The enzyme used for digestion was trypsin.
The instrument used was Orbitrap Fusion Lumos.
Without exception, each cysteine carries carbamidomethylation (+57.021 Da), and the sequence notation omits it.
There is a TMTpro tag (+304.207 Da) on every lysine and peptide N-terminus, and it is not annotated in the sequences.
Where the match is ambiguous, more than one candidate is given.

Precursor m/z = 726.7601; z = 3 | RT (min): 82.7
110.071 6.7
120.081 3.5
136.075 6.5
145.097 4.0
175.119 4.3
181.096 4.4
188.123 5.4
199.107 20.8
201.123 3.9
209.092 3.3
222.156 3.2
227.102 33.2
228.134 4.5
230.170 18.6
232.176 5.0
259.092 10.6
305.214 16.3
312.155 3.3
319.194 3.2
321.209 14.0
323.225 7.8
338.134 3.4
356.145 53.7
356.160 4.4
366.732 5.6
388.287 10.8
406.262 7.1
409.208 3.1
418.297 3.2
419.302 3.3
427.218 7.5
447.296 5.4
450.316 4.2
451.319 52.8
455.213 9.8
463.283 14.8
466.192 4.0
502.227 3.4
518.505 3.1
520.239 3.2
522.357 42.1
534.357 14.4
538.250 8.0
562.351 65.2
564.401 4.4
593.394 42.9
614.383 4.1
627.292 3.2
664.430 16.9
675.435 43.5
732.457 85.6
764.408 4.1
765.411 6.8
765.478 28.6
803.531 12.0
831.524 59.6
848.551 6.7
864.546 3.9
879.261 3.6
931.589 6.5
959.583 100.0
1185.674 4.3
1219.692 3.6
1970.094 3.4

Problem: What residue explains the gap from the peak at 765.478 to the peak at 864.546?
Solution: The gap equals 99.068 and corresponds to valine (V), which has a residue mass of 99.068.

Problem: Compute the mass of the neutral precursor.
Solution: The m/z less the proton mass (1.00728), all multiplied by 3, is 2177.258 Da.

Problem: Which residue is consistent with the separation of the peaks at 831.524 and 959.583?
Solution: The difference is 128.059, which corresponds to glutamine (Q), residue mass 128.059.

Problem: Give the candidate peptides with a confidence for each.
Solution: TGVIGVQPEEVTAAAK - confident, 99%

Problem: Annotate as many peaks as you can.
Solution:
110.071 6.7 none
120.081 3.5 none
136.075 6.5 none
145.097 4.0 none
175.119 4.3 none
181.096 4.4 none
188.123 5.4 none
199.107 20.8 int(PE-CO)
201.123 3.9 int(VT)
209.092 3.3 int(PE-H2O)
222.156 3.2 none
227.102 33.2 int(PE)
228.134 4.5 int(VQ)
230.170 18.6 none
232.176 5.0 none
259.092 10.6 int(EE)
305.214 16.3 intact tag
312.155 3.3 none
319.194 3.2 none
321.209 14.0 none
323.225 7.8 none
338.134 3.4 int(PEE-H2O)
356.145 53.7 int(PEE)
356.160 4.4 none
366.732 5.6 none
388.287 10.8 none
406.262 7.1 b1
409.208 3.1 none
418.297 3.2 none
419.302 3.3 none
427.218 7.5 none
447.296 5.4 none
450.316 4.2 none
451.319 52.8 y1
455.213 9.8 int(PEEV)
463.283 14.8 b2
466.192 4.0 none
502.227 3.4 none
518.505 3.1 none
520.239 3.2 none
522.357 42.1 y2
534.357 14.4 a3
538.250 8.0 none
562.351 65.2 b3
564.401 4.4 none
593.394 42.9 y3
614.383 4.1 none
627.292 3.2 none
664.430 16.9 y4
675.435 43.5 b4
732.457 85.6 b5
764.408 4.1 none
765.411 6.8 none
765.478 28.6 y5
803.531 12.0 a6
831.524 59.6 b6
848.551 6.7 none
864.546 3.9 y6
879.261 3.6 none
931.589 6.5 a7
959.583 100.0 b7
1185.674 4.3 b9
1219.692 3.6 y9
1970.094 3.4 none

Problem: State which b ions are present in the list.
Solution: b1, b2, b3, b4, b5, b6, b7 and b9.